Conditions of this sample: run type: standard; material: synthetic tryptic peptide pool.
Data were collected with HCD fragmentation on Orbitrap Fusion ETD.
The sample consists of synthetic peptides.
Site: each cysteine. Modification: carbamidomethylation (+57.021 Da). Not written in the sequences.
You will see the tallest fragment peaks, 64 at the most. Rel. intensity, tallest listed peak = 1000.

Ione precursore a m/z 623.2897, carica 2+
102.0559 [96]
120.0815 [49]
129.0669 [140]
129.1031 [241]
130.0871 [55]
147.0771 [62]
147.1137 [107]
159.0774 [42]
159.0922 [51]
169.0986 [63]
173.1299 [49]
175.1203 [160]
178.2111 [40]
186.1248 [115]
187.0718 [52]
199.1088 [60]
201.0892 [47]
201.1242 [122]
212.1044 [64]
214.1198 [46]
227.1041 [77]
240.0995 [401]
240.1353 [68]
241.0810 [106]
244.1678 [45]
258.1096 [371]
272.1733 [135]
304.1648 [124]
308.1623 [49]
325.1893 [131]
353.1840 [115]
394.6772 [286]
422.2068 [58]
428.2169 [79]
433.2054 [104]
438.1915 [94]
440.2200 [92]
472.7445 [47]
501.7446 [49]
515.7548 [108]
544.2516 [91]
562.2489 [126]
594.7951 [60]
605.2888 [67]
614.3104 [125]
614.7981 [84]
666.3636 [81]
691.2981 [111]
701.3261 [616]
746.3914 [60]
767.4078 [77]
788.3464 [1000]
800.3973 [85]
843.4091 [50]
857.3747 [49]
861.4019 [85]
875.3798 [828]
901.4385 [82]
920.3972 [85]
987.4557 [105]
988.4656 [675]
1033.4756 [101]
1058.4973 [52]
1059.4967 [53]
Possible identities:
1. EQISPEEEER	0.99
Calculated monoisotopic mass: 1244.5521 Da
Mass error: +10.2 ppm
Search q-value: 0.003
Neutral mass: 1244.565 Da
Order not shown by the fragments: E1-Q2
Peaks accounted for: {"a1": 102.0559, "IS-28 internal": 173.1299, "y1": 175.1203, "PE-28 internal": 199.1088, "IS internal": 201.1242, "PE internal": 227.1041, "b2-18": 240.0995, "b2-17": 241.0810, "b2": 258.1096, "y2": 304.1648, "b3-18": 353.1840, "y6(2+)": 394.6772, "y3": 433.2054, "y7(2+)": 438.1915, "b4-18": 440.2200, "y4": 562.2489, "y5": 691.2981, "y6": 788.3464, "y7-18": 857.3747, "y7": 875.3798, "y8": 988.4656}